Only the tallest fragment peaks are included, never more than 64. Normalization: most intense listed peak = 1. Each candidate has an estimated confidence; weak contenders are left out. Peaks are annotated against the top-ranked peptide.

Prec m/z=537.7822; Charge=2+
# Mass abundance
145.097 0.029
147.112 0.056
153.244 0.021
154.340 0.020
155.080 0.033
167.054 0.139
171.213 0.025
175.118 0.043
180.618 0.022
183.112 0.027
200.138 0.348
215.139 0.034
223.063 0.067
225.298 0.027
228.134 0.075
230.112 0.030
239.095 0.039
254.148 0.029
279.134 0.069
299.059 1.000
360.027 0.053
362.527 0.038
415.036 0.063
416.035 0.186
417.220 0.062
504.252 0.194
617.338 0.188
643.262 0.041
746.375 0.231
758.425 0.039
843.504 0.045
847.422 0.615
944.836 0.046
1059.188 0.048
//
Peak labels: 175.118 is y1 +R, 417.220 is y4 +GGQ, 504.252 is y5 +S, 617.338 is y6 +L, 746.375 is y7 +E, 847.422 is y8 +T, 228.134 is b2 +NL, 200.138 is a2, 215.139 is int. LT
Sequence: NLTELSGGQR, probability 0.99
Mods: none
Precursor error: +3.1 ppm
Explained intensity: 45%
Bonds covered: 6 of 9
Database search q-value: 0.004
Protein match: Structural maintenance of chromosomes protein 2 (SMC2, O95347)
Position in protein: 1081-1090
Species: Homo sapiens
Cleavage: one end was not made by the enzyme
Order not shown by the fragments: N1-L2, G7-Q9

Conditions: Source species: Homo sapiens. The sample: strain: HCT116; material: cells; treatment: doxorubicin and biotin; dose: doxorubicin 1 µM; biotin 50 µM; time: 24 h; medium: McCoy's 5A with dialyzed FBS; extract: streptavidin enrichment of biotinylated proteins. Protease: trypsin. Spectrometer: Q Exactive. Fragment peaks have been charge-reduced to 1+ wherever their charge could be determined.